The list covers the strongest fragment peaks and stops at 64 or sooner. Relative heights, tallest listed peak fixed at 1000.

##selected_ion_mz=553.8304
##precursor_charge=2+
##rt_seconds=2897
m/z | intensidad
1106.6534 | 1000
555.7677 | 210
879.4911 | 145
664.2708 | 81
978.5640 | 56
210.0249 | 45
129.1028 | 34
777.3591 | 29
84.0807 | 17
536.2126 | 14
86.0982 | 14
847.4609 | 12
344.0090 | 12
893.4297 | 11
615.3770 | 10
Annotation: imm(K-NH3) = 84.0807, imm(L/I) = 86.0982, y1-H2O = 129.1028, y5 = 615.3770, b7 = 847.4609, y7 = 879.4911, y8 = 978.5640, parent = 1106.6534
Top hit: KVTYNIQIK, 0.90
Monoisotopic mass: 1105.6495 Da | Error: -3.0 ppm | Bonds covered: 4 of 8 | Protein: 3-hydroxydecanoyl-[acyl-carrier-protein] dehydratase (fabA, C3K743) | Location: 123-131 | Protein's organism: Pseudomonas fluorescens | Measured neutral mass: 1105.646 Da

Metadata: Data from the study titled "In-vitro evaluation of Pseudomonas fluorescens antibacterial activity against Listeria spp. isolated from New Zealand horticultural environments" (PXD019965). This sample is of Pseudomonas fluorescens origin. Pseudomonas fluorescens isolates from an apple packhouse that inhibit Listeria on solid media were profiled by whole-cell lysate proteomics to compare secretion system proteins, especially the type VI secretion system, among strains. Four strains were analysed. Sample conditions: material: cells; medium: BHI broth; time: 24 h growth; extract: whole-cell lysate, tryptic digest. The enzyme used for digestion was trypsin. The instrument was TripleTOF 6600.